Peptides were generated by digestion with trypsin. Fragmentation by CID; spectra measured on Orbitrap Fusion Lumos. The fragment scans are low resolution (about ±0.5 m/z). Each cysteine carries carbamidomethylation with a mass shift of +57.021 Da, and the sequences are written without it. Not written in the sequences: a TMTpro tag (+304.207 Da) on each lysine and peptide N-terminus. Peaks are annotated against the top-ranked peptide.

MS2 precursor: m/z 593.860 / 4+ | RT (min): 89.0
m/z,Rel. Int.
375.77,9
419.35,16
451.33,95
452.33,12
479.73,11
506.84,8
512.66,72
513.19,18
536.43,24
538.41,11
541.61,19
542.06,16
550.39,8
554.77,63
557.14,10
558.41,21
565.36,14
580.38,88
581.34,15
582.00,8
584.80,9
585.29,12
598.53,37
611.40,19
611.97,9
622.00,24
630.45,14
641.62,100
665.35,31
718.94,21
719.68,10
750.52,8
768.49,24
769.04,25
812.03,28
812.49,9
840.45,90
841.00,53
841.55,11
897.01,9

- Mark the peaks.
  451.33 is y1+ | 580.38 is y2+ | 750.52 is y4+ | 375.77 is y4++ | 419.35 is y5++ | 611.40 is b5++ | 718.94 is b7++ | 768.49 is b8++ | 812.03 is b9++ | 840.45 is b10++ | 897.01 is b11++ | 452.33 is y1+ M+1 | 581.34 is y2+ M+1

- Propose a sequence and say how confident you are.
  LKELESQVSGLEK, 0.99

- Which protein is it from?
  Ribosome-binding protein 1 (RRBP1, Q9P2E9), residues 989 to 1001.

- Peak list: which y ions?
  y1, y2, y4 and y5.